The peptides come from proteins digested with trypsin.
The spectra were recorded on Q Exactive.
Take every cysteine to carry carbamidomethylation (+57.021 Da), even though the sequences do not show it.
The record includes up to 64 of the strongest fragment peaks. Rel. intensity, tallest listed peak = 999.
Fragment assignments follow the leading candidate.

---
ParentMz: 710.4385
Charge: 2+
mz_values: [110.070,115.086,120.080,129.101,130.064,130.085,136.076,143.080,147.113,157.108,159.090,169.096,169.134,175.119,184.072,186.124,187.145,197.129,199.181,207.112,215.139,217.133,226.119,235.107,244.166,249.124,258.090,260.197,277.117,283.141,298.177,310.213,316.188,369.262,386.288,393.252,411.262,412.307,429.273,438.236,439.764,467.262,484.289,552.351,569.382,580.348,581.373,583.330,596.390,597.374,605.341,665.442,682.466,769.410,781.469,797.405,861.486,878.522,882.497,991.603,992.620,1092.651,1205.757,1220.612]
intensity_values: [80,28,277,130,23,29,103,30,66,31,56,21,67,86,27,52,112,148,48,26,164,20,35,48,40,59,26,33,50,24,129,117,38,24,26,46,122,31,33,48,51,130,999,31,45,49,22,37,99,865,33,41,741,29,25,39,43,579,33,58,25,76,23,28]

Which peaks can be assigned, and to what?
175.12 (y_1), 583.33 (y_5), 781.47 (y_7), 878.52 (y_8), 439.76 (y_8++), 991.60 (y_9), 1092.65 (y_10), 215.14 (b_2), 429.27 (b_4), 157.11 (y_1-H2O), 861.49 (y_8-NH3), 197.13 (b_2-H2O), 310.21 (b_3-H2O), 411.26 (b_4-H2O), 187.15 (a_2), 298.18 (internal TLT-H2O), 316.19 (internal TLT), 605.34 (internal PVVTHA), 110.07 (imm H)

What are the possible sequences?
ITLTLPVVTHAVR (99%)